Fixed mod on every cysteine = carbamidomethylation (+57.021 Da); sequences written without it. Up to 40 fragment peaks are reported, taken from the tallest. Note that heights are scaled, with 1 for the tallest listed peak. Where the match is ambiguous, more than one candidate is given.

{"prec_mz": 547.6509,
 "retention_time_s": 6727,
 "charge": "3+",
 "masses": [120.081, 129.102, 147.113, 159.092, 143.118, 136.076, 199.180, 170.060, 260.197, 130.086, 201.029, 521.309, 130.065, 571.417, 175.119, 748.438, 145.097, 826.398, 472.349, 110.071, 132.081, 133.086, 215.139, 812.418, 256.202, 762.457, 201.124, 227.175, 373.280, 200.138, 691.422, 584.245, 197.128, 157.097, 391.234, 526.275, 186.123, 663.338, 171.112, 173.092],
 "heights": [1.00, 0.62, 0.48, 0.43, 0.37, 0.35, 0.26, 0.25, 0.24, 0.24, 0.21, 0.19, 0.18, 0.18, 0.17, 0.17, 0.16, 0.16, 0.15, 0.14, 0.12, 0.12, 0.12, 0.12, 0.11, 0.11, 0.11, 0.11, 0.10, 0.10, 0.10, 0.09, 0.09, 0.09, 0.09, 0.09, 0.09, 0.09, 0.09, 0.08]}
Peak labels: 129.102 is y1-H2O | 130.086 is y1-NH3 | 147.113 is y1 | 159.092 is imm(W) | 260.197 is y2 | 373.280 is y3 | 472.349 is y4 | 571.417 is y5 | 584.245 is b5-NH3
Assignment: WNGKDLENLVVLIK
Posterior probability: 90%
Other candidates: n/a
Modified residues: none
Elemental formula: C76H125N19O21
Calculated mass: 1639.9297 Da
Share of listed intensity explained: 32%
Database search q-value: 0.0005
Source protein: Citrate hydro-lyase (GEV33_003536, A0A8J6HPP6)
Protein positions: 541-554
Organism: Tenebrio molitor
Residues whose order the peaks leave open: W1-L9

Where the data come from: The sample is from Tenebrio molitor. Digest: trypsin. The instrument in this experiment was Q Exactive HF; ions were fragmented by HCD.